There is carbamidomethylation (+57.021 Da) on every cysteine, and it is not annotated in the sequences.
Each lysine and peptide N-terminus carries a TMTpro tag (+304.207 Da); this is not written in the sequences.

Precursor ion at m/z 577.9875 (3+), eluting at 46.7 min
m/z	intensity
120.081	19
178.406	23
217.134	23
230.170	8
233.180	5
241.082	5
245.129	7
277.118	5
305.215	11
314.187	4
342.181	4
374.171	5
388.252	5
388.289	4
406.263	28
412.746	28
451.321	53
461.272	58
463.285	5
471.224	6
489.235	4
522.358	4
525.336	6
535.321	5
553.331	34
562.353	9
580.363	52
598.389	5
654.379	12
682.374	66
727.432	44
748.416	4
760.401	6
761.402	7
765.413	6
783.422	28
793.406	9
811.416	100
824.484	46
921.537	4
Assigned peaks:
y1	451.321
y2	580.363
y3	727.432
y4	824.484
y4^2+	412.746
y5	921.537
y5^2+	461.272
b1	406.263
b2	553.331
b3	682.374
b4	811.416
y2-H2O	562.353
b2-H2O	535.321
b4-H2O	793.406
a2	525.336
a3	654.379
a4	783.422
PF-CO internal	217.134
PF internal	245.129
FE internal	277.118
PPF internal	342.181
PFE internal	374.171
EPPF internal	471.224
imm(F)	120.081
tag ion	305.215
Shortlist:
  TFEEPPFEK 0.99
Modified residues: only the fixed ones
Formula: C69[13C]14H124N12[15N]4O23
Calculated mass: 1730.9376 Da
Explained intensity: 87%
Backbone bonds with an ion: 8 of 8
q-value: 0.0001
Organism: Homo sapiens
Observed mass: 1730.941 Da
Order not shown by the fragments: none

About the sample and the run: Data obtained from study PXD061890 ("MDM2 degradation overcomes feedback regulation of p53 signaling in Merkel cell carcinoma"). The sample is from Homo sapiens. Proteins were digested with trypsin. Fragmentation: HCD; instrument: Orbitrap Fusion Lumos.